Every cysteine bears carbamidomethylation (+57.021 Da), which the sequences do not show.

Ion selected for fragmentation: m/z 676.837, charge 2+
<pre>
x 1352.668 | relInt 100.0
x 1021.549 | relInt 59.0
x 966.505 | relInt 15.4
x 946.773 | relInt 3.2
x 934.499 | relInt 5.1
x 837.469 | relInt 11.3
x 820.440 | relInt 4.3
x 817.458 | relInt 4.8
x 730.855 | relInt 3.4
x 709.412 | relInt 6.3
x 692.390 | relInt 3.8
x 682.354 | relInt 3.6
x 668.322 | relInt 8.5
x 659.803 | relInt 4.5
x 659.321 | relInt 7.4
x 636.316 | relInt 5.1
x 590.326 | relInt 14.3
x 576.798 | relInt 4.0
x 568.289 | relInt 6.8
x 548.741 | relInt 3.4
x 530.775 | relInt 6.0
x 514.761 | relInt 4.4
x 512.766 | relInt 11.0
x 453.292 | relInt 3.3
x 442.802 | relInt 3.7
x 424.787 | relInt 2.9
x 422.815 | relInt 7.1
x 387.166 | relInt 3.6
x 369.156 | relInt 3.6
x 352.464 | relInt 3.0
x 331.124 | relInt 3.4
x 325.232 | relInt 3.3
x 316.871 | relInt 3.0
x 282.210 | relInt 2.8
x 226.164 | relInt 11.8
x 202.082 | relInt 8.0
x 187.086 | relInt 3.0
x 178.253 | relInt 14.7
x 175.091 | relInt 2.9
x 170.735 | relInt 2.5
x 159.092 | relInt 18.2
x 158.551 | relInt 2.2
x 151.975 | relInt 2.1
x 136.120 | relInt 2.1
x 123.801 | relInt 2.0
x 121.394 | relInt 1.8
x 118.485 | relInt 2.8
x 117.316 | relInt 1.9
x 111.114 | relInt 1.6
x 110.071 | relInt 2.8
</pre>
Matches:
1) EAWEQQQGAVAK(+8.01) [0.99]
Molecular formula: C52[13C]6H89N15[15N]2O20; Theoretical neutral mass: 1351.6612 Da; Bond coverage: 7 of 11; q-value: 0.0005; Order not shown by the fragments: E1-A2, G8-A9, A11-K12
Annotation: 1352.668 (parent+) | 159.092 (W immonium) | 966.505 (y9+) | 226.164 (y2+) | 837.469 (y8+) | 668.322 (parent-NH3++) | 568.289 (y10-NH3++) | 709.412 (y7+) | 820.440 (y8-NH3+) | 576.798 (y10++) | 387.166 (b3+) | 369.156 (b3-H2O+) | 453.292 (y5+) | 325.232 (y3+)

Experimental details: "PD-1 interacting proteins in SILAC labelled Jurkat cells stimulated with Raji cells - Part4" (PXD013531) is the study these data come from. Species of origin: Homo sapiens. The study identifies proteins that interact with PD-1 in Jurkat T cells expressing Twin-Strep-tagged PD-1 after contact with SILAC heavy-labelled Raji B cells, expressing or lacking PD-L1, that present the superantigen SEE. Cells were analysed before stimulation and after 2 min of stimulation, in three independent replicates. Experimental condition: strain: Jurkat T cells with heavy-labelled Raji B cells; material: PD-1-OST affinity-purified complexes from cell lysate; extract: Strep-Tactin affinity purification. The proteins were cleaved with trypsin. Instrument for these spectra: Orbitrap Fusion Lumos. Fragments with a clear isotope pattern were recalculated as singly charged ions.